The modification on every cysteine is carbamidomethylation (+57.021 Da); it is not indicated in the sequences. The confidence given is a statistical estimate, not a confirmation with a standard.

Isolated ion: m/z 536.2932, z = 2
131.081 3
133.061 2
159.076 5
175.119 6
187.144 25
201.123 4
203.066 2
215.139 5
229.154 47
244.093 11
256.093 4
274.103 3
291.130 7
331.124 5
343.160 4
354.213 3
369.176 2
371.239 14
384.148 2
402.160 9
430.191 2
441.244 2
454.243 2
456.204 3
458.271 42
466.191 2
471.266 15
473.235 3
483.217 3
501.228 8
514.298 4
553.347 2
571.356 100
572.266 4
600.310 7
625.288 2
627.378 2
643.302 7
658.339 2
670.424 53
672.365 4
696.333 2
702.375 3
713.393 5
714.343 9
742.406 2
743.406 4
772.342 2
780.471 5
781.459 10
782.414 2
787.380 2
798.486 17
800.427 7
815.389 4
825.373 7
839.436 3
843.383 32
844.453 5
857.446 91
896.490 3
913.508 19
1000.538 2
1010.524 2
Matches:
1. ASDQVLSPVR - 0.99
Formula: C45H78N14O16
Calculated mass: 1070.5720 Da
Error: -0.2 ppm
Matched intensity: 52%
Measured neutral mass: 1070.572 Da
Order not shown by the fragments: P8-V9
Annotation:
a2	131.08
b2	159.08
y1	175.12
internal LS	201.12
internal SD	203.07
internal DQ	244.09
b3-18	256.09
b3	274.10
internal SDQ	331.12
internal DQV	343.16
y3-17	354.21
y3	371.24
b4-18	384.15
b4	402.16
internal SDQV	430.19
y4-17	441.24
y4	458.27
a5	473.24
b5-18	483.22
b5	501.23
y5-18	553.35
y5	571.36
y6	670.42
y7-18	780.47
y7-17	781.46
y7	798.49
y8-17	896.49
y8	913.51
y9	1000.54

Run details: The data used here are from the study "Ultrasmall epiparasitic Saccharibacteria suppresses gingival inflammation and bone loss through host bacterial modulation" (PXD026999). The specimen is from Schaalia odontolytica. Conditions of this sample: material: cell wall; medium: brain heart infusion (BHI) broth; time: 24 h growth; extract: mutanolysin-released cell wall proteins. enzyme=trypsin. These spectra were measured on Orbitrap Fusion.